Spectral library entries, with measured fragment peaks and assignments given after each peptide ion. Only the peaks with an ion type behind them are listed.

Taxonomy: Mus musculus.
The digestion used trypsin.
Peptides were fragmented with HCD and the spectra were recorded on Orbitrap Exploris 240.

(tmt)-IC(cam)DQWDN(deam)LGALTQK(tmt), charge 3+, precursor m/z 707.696
159.089,427 (W immonium)
187.141,53 (internal LT-CO)
201.120,174 (internal N(deam)L-CO)
215.136,60 (internal LT)
229.115,44 (internal N(deam)L)
230.166,324 (tag ion)
242.146,32 (internal LGA)
244.154,46 (y2-NH3++)
286.135,62 (internal N(deam)LG)
302.109,35 (internal WD)
303.189,42 (y3++)
315.255,56 (a1)
343.192,47 (internal LTQ)
343.248,161 (b1)
376.270,470 (y1)
417.134,36 (internal WDN(deam))
486.316,32 (y2-H2O)
487.299,145 (y2-NH3)
503.277,182 (b2)
504.326,464 (y2)
605.372,853 (y3)
618.302,844 (b3)
700.444,49 (y4-H2O)
718.365,166 (a4)
718.453,368 (y4)
746.357,999 (b4)
789.491,81 (y5)
828.501,56 (y6-H2O)
846.510,445 (y6)
904.438,102 (a5)
932.433,211 (b5)
1047.458,479 (b6)
1144.475,45 (b7-H2O)
1162.483,390 (b7)
1275.571,42 (b8)
1332.584,37 (b9)
1403.629,38 (b10)
Confidence: 0.99